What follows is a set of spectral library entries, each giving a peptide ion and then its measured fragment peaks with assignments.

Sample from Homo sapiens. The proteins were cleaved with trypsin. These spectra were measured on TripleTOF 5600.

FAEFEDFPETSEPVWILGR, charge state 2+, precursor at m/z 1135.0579
120.079;49% Imm-F
172.070;20%
232.137;18% y2+
275.118;29%
277.116;37%
286.086;20%
300.165;29%
303.102;21%
303.118;58%
304.107;26%
345.227;66% y3+
348.161;57% b3+
383.204;22% PVW internal
392.138;37%
411.215;24%
450.201;22%
458.305;22% y4+
486.176;19%
494.190;20%
624.260;20% b5+
664.336;19%
739.294;36% b6+
776.364;35%
776.403;41%
840.504;33% y7+
840.536;45%
886.373;30% b7+
1056.569;20% y9+
1157.640;53% y10+
1268.646;26% y11-H2O+
1287.729;22%
1322.700;61%
1383.673;53%
1383.696;67%
1383.719;46% y12+
1383.747;100%
1383.799;62%
1384.730;87%
1384.779;67%
1438.677;22%
Chance of being right: 90%

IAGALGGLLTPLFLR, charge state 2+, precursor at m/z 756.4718
86.092;29%
120.079;11% Imm-F
133.046;11%
185.126;14% b2+
242.146;54% b3+
242.171;11%
269.116;11%
304.165;12%
308.139;11%
313.193;39% b4+
325.187;11%
353.225;11%
355.230;11%
398.273;18%
418.251;14% y3-NH3+
426.276;14% b5+
435.273;11% y3+
437.222;11%
483.280;12%
540.318;12% b7+
629.398;11%
645.421;18% y5+
652.319;11%
702.418;11%
709.529;8%
735.348;11%
746.471;43% y6+
794.305;11%
859.552;53% y7+
943.535;11%
972.650;29% y8+
973.625;14%
985.623;12%
1029.658;32% y9+
1043.632;12%
1086.623;32%
1086.678;100% y10+
1086.733;33%
1199.748;54% y11+
1327.801;39% y13+
Chance of being right: 99%

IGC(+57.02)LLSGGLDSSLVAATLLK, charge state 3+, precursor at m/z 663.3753
86.094;33%
171.108;13%
240.134;15%
244.131;13% AAT internal
331.136;27%
331.152;14% b3+
339.199;13%
343.194;15%
353.213;19%
357.214;19%
416.232;18%
430.181;17%
444.214;22%
444.234;24% b4+
474.345;19%
545.356;21%
545.375;27% y5+
557.311;27% b5+
588.284;14%
616.396;62%
616.417;100% y6+
626.322;19%
644.358;12% b6+
715.454;36%
715.482;64% y7+
715.502;21%
758.399;19% b8+
809.459;13%
828.568;26% y8+
828.592;15%
915.594;27% y9+
986.524;24% b10+
1002.636;26% y10+
1117.625;17%
1124.537;17%
1142.550;24% b12-H2O+
1143.582;16%
1160.583;24% b12+
1255.651;15% b13-H2O+
1273.657;14% b13+
Chance of being right: 99%